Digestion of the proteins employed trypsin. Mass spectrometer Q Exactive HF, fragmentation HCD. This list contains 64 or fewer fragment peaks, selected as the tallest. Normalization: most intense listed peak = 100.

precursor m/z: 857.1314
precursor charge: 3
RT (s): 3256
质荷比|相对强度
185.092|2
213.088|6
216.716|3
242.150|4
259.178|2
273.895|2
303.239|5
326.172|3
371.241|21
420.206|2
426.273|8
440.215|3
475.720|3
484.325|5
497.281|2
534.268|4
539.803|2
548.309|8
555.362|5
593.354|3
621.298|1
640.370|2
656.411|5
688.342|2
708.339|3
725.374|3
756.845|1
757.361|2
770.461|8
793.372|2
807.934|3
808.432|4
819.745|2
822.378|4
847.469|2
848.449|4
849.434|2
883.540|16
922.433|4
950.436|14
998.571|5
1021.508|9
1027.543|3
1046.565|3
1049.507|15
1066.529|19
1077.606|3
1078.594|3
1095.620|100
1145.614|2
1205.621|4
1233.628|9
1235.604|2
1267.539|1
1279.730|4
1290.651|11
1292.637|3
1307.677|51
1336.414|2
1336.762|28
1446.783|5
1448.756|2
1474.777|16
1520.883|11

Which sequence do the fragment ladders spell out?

The precursor is at m/z 857.1314, its charge is 3+, and its neutral mass is 2568.372 Da.

y series from the C-terminal end, starting value H2O + H+ (19.018):
y? 371.241: +352.223 = an open gap
y? 484.325: +113.084 = L/I
y? 555.362: +71.037 = A
y? 656.411: +101.049 = T
y? 770.461: +114.050 = N
y? 883.540: +113.079 = L/I
y? 998.571: +115.031 = D
y? 1095.620: +97.049 = P
y? 1279.730: +184.110 = a mass that would fit A + L/I
y? 1336.762: +57.032 = G
y? 1520.883: +184.121 = a mass that would fit A + L/I
Whole peptide (MH+) minus the last y ion: 1048.50 = an open gap

The b ladder begins at 1.007 (a proton) and is read from the N-terminus:
b? 534.268: +533.261 = an open gap
b? 621.298: +87.030 = S
b? 708.339: +87.041 = S
b? 822.378: +114.039 = N
b? 950.436: +128.058 = Q
b? 1049.507: +99.071 = V
b? 1233.628: +184.121 = a mass that would fit A + L/I
b? 1290.651: +57.023 = G
b? 1474.777: +184.126 = a mass that would fit A + L/I

So far the sequence reads <533.261>SSNQV<184.121>G<184.126>PDLNTAL<352.223>, with masses in place of the unread parts. I and L are not distinguished.

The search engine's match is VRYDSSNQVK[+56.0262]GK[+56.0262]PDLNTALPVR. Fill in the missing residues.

VRYD weighs 533.260, for the gap of 533.261.
K[+56.0262] weighs 184.121, for the gap of 184.121.
K[+56.0262] weighs 184.121, for the gap of 184.126.
PVR weighs 352.222, for the gap of 352.223.
Calculated mass 2568.366 Da; observed 2568.372 Da.

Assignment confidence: highly likely, 90%
Fragment annotation: 185.092: int(PD-CO), 213.088: int(PD), 242.150: int(K[+56.0262]G), 326.172: int(PDL), 371.241: y3+, 426.273: int(K[+56.0262]GK[+56.0262]), 440.215: int(PDLN), 475.720: b8++, 484.325: y4+, 534.268: b4+, 539.803: y10-NH3++, 548.309: y10++, 555.362: y5+, 621.298: b5+, 640.370: y11++, 656.411: y6+, 708.339: b6+, 770.461: y7+, 822.378: b7+, 883.540: y8+, 950.436: b8+, 998.571: y9+, 1021.508: a9+, 1049.507: b9+, 1077.606: y10-H2O+, 1078.594: y10-NH3+, 1095.620: y10+, 1233.628: b10+, 1279.730: y11+, 1290.651: b11+, 1336.762: y12+, 1446.783: a12+, 1474.777: b12+, 1520.883: y13+